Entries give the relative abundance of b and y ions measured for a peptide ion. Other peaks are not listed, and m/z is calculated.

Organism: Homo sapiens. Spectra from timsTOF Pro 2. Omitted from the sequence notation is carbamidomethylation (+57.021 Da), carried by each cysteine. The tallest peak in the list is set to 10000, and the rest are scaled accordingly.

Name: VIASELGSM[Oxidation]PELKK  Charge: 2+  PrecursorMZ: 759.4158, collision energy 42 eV
1371.719 = 3953 = b13
1305.672 = 2500 = y12
1243.624 = 1936 = b12
1234.635 = 5566 = y11
1147.603 = 6772 = y10
1018.560 = 5083 = y9
905.476 = 8467 = y8
904.444 = 5405 = b9
848.455 = 8306 = y7
761.423 = 4114 = y6
757.409 = 887 = b8
670.377 = 806 = b7
614.387 = 5083 = y5
613.356 = 4678 = b6
517.334 = 3225 = y4
500.271 = 6372 = b5
284.197 = 10000 = b3
275.208 = 8628 = y2

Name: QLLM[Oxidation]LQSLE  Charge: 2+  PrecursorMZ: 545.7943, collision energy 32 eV
943.528 = 6235 = b8
830.444 = 5293 = b7
743.412 = 7646 = b6
615.353 = 2942 = b5
502.269 = 10000 = b4
355.234 = 9175 = b3

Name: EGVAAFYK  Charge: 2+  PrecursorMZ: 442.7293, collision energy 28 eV
755.409 = 7471 = y7
698.387 = 2169 = y6
599.319 = 4458 = y5
528.282 = 10000 = y4
457.245 = 5181 = y3

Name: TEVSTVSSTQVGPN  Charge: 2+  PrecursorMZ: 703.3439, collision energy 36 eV
1176.574 = 3193 = b12
1119.553 = 2986 = b11
1076.522 = 3193 = y11
1020.484 = 1597 = b10
791.378 = 2708 = b8
789.374 = 4307 = y8
704.346 = 3057 = b7
702.342 = 10000 = y7
617.314 = 4653 = b6
615.310 = 2778 = y6
518.246 = 3611 = b5
386.203 = 5693 = y4
287.135 = 4514 = y3
231.098 = 3682 = b2
230.114 = 5137 = y2

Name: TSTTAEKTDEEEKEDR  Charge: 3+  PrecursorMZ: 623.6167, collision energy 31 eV
1150.486 = 2458 = y9
1064.474 = 3279 = b10
934.411 = 2021 = y7
840.882 = 4646 = y14++
805.369 = 4316 = y6
790.358 = 4646 = y13++
790.352 = 9072 = b14++
739.834 = 5576 = y12++
704.315 = 10000 = y11++
661.783 = 4646 = b12++
639.794 = 6011 = y10++
547.283 = 5684 = y4
462.219 = 6011 = b5
290.146 = 3879 = y2

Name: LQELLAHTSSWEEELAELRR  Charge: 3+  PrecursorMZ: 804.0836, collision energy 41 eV
1149.080 = 9541 = y19++
1118.566 = 3120 = b19++
1085.050 = 6147 = y18++
1020.529 = 6240 = y17++
963.987 = 7432 = y16++
907.445 = 10000 = y15++
871.926 = 9355 = y14++
805.457 = 3669 = b7
803.397 = 7246 = y13++
757.468 = 5415 = y6
752.873 = 8530 = y12++
668.398 = 3945 = b6
597.361 = 7524 = b5
508.280 = 1652 = y8++
484.277 = 8164 = b4
371.193 = 6514 = b3
242.150 = 9448 = b2